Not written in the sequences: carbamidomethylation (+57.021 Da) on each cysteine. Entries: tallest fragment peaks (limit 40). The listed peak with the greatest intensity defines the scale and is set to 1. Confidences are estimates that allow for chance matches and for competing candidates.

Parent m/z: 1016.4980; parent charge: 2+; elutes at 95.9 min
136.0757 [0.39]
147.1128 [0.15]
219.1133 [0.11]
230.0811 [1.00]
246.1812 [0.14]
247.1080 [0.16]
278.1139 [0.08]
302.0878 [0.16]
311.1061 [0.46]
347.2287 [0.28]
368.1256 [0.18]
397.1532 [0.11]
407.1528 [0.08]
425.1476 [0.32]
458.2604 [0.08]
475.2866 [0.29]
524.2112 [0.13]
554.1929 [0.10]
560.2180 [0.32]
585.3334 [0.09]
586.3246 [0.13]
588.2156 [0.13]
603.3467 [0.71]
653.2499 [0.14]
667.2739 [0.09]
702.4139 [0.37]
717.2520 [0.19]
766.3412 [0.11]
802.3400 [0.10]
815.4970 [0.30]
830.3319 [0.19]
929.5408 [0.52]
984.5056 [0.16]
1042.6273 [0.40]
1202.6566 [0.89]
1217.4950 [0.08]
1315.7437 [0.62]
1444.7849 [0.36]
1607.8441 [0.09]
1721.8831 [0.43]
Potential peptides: {"YM(ox)GGYELCLNLVQQTVK": "secure"}
Chemical formula: C89H142N22O28S2
Theoretical neutral mass: 2030.9805 Da
Error: +0.4 ppm
Backbone bonds with an ion: 15 of 16
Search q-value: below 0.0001
From protein: Fructose-1,6-bisphosphate aldolase, class II (BSQ49_08535, A0A3Q8CKL4)
Residues: 56-72
Taxon: Liquorilactobacillus hordei
Precursor neutral mass: 2030.981 Da
Order not fixed by the main ion series: Y1-M2
Peaks accounted for:
- 136.0757: imm. Y
- 147.1128: y1+
- 246.1812: y2+
- 247.1080: b2-CH4SO+
- 278.1139: internal GGY
- 311.1061: b2+
- 347.2287: y3+
- 368.1256: b3+
- 397.1532: a4+
- 407.1528: internal GGYE
- 425.1476: b4+
- 458.2604: y4-NH3+
- 475.2866: y4+
- 524.2112: b5-CH4SO+
- 560.2180: a5+
- 585.3334: y5-H2O+
- 586.3246: y5-NH3+
- 588.2156: b5+
- 603.3467: y5+
- 702.4139: y6+
- 717.2520: b6+
- 766.3412: b7-CH4SO+
- 802.3400: a7+
- 815.4970: y7+
- 830.3319: b7+
- 929.5408: y8+
- 1042.6273: y9+
- 1202.6566: y10+
- 1217.4950: b10+
- 1315.7437: y11+
- 1444.7849: y12+
- 1607.8441: y13+
- 1721.8831: y15+

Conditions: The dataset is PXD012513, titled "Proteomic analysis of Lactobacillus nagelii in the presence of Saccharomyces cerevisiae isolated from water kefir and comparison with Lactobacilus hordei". The enzyme used for digestion was trypsin. Instrument: Q Exactive HF, HCD.